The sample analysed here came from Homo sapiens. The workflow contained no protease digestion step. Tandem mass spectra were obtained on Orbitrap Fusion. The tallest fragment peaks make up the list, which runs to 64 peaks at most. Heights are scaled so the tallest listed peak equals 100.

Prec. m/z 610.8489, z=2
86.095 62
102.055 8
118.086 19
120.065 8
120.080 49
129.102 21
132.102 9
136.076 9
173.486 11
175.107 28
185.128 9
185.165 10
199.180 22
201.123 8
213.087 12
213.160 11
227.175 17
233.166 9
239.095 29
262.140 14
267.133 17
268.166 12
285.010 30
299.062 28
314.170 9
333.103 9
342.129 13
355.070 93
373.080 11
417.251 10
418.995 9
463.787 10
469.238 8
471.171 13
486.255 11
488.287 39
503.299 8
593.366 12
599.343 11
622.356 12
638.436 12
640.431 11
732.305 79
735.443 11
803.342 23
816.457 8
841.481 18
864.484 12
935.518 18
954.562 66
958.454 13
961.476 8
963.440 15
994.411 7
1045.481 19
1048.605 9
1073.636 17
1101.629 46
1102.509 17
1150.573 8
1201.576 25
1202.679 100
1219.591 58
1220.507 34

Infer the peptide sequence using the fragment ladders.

Precursor m/z = 610.8489, charge = 2+, neutral mass = 1219.683 Da.

Start at 19.018 (water plus a proton) and follow the y series from the C-terminus:
y1 120.065: +101.047 = T
y2 267.133: +147.068 = F
y? 622.356: +355.223 = residues left unassigned
y? 735.443: +113.087 = L/I
y? 864.484: +129.041 = E
y? 935.518: +71.034 = A
y? 1048.605: +113.087 = L/I
Beyond the last y ion, up to the whole peptide (MH+): 172.09 = a gap consistent with A + T

Start at 1.007 (a proton) and follow the b series from the N-terminus:
b? 486.255: +485.248 = residues left unassigned
b? 599.343: +113.088 = L/I
b? 841.481: +242.138 = a gap consistent with E + L/I, or K + N
b? 954.562: +113.081 = L/I
b? 1101.629: +147.067 = F
Interval from the last b ion to the full peptide (MH+ less H2O): 101.05 = T

These singly charged ions give only part of the sequence: [gap 172.09]LAEL[gap 242.138]LFT. Leu and Ile weigh the same, so both are written L.

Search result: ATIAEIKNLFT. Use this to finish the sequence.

- AT: calculated 172.085, observed 172.09
- KN: calculated 242.138, observed 242.138
Whole peptide: calculated 1219.681 Da, measured 1219.683.

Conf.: 99%
Peak annotations:
* 86.095 = imm(L/I)
* 102.055 = y(1)-H2O
* 120.065 = y(1)
* 120.080 = imm(F)
* 267.133 = y(2)
* 268.166 = b(3)-H2O
* 314.170 = int. IAE
* 486.255 = b(5)
* 503.299 = int. KNLF
* 599.343 = b(6)
* 622.356 = y(5)
* 735.443 = y(6)
* 841.481 = b(8)
* 864.484 = y(7)
* 935.518 = y(8)
* 954.562 = b(9)
* 1048.605 = y(9)
* 1073.636 = a(10)
* 1101.629 = b(10)